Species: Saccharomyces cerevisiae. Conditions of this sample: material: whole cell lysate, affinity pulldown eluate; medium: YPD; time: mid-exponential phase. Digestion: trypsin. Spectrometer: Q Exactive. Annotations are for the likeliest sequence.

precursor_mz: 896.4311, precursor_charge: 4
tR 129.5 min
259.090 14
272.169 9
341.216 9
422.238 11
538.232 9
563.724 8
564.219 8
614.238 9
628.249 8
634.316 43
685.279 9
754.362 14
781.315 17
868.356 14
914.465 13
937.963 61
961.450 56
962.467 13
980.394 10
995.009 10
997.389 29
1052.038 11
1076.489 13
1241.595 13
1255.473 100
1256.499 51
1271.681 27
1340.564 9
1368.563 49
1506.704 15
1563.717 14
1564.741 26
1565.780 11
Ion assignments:
* 422.238 = y3 +FQK
* 634.316 = y5 +PD
* 961.450 = y8 +PTE
* 1076.489 = y9 +D
* 1506.704 = y13
* 1563.717 = y14 +G
* 937.963 = y17^2 +PTI
* 538.232 = b5
* 781.315 = b7 +NE
* 868.356 = b8 +S
* 997.389 = b9 +E
* 563.724 = b10^2 +E
* 1255.473 = b11 +E
* 628.249 = b11^2
* 1368.563 = b12 +I
* 1340.564 = a12
* 259.090 = internal EE
* 341.216 = internal IIN
Likeliest peptide: HQASNNESEEEIINLPTIGPPVHDPTEPDFQK (confidence 0.90)
Monoisotopic mass: 3581.6910 Da
Share of listed intensity explained: 67%
Backbone bonds with an ion: 14 of 31
Source protein: Membrane-anchored lipid-binding protein YSP2 (YSP2, Q06681)
Location: 1025-1056
Protein's organism: Saccharomyces cerevisiae
Measured neutral mass: 3581.695 Da
Order taken from the database: H1-N5, N6-E7, I13-L15, P16-I18, P20-H23, P25-E27, P28-D29, F30-K32